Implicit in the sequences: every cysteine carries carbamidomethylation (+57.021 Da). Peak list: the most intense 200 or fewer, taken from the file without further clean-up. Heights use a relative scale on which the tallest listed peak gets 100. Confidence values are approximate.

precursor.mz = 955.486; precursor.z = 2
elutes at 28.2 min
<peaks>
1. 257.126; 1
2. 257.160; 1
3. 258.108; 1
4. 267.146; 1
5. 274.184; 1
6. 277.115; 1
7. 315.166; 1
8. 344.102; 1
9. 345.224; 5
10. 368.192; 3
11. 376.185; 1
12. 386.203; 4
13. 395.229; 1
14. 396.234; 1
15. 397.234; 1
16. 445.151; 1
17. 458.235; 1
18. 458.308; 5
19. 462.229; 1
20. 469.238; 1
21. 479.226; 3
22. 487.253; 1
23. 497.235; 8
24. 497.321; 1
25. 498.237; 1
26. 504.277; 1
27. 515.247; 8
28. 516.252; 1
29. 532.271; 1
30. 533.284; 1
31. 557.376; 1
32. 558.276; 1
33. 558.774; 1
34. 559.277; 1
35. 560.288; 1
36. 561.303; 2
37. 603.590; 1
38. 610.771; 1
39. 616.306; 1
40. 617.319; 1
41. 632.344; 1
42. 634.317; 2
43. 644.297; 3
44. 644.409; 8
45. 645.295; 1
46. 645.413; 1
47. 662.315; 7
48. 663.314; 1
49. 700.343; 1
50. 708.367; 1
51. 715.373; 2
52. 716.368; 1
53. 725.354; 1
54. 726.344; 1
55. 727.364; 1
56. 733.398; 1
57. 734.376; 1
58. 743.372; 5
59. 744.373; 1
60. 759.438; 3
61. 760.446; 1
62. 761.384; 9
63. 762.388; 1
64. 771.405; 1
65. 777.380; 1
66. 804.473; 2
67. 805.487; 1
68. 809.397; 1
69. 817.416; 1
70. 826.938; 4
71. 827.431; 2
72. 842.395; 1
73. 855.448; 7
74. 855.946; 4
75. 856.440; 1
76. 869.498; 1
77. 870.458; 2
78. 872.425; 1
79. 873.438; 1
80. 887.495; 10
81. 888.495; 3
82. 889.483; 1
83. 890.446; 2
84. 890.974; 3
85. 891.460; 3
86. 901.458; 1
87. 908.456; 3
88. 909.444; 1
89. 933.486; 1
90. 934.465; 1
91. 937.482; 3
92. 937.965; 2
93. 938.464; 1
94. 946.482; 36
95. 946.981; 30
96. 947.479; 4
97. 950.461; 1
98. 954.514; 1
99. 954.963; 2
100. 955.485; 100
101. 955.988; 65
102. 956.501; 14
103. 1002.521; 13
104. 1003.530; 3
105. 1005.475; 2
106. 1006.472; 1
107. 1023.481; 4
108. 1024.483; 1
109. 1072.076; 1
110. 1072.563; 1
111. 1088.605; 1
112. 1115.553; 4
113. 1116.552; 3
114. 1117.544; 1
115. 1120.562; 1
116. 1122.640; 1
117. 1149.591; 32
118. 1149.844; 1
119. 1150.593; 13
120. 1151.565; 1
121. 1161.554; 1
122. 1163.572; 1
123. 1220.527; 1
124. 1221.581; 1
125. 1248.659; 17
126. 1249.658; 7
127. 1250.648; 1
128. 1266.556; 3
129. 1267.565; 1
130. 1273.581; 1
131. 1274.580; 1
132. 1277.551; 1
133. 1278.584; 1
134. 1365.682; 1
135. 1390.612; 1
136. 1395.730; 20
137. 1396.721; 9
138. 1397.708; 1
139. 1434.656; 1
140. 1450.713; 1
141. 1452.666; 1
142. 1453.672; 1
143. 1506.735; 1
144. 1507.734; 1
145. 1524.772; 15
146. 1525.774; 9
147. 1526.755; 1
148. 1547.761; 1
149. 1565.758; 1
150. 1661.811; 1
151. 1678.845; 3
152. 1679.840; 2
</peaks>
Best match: EAGKEFVFDQDSVLIGR (near certain)
Calculated monoisotopic mass: 1908.9581 Da; Explained intensity: 81%; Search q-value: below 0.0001; Neutral mass: 1908.957 Da; Stretches of unproven order: G16-R17
Identified fragments: 257.160 int. AGK | 258.108 b3 | 315.166 int. GKE | 345.224 y3 | 368.192 b4-H2O | 376.185 int. EFV | 386.203 b4 | 458.308 y4 | 487.253 a5 | 497.235 b5-H2O | 498.237 b5-H2O 13C | 515.247 b5 | 516.252 b5 13C | 557.376 y5 | 634.317 a6 | 644.409 y6 | 645.413 y6 13C | 662.315 b6 | 663.314 b6 13C | 743.372 b7-H2O | 744.373 b7-H2O 13C | 759.438 y7 | 760.446 y7 13C | 761.384 b7 | 762.388 b7 13C | 826.938 y14++ | 855.448 y15++ | 855.946 y15++ 13C | 887.495 y8 | 888.495 y8 13C | 890.446 b8-H2O | 890.974 y16++ | 908.456 b8 | 946.482 precursor-H2O++ | 946.981 precursor-H2O++ 13C | 947.479 precursor-H2O++ 13C2 | 955.485 precursor++ | 955.988 precursor++ 13C | 1002.521 y9 | 1003.530 y9 13C | 1005.475 b9-H2O | 1006.472 b9-H2O 13C | 1023.481 b9 | 1024.483 b9 13C | 1149.591 y10 | 1150.593 y10 13C | 1248.659 y11 | 1249.658 y11 13C | 1266.556 b11 | 1267.565 b11 13C | 1395.730 y12 | 1434.656 b13-H2O | 1452.666 b13 | 1453.672 b13 13C | 1524.772 y13 | 1525.774 y13 13C | 1565.758 b14 | 1661.811 b15-NH3 | 1678.845 b15 | 1679.840 b15 13C

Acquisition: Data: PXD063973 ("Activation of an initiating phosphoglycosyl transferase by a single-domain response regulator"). Derived from Myxococcus xanthus DK 1622. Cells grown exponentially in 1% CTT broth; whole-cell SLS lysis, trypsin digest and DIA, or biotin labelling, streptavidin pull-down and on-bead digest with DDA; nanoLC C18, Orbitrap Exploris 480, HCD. Sample conditions: strain: DK1622 background; material: cells. Protease for the digest: trypsin. Note that the data were acquired on Orbitrap Exploris 480 with HCD fragmentation.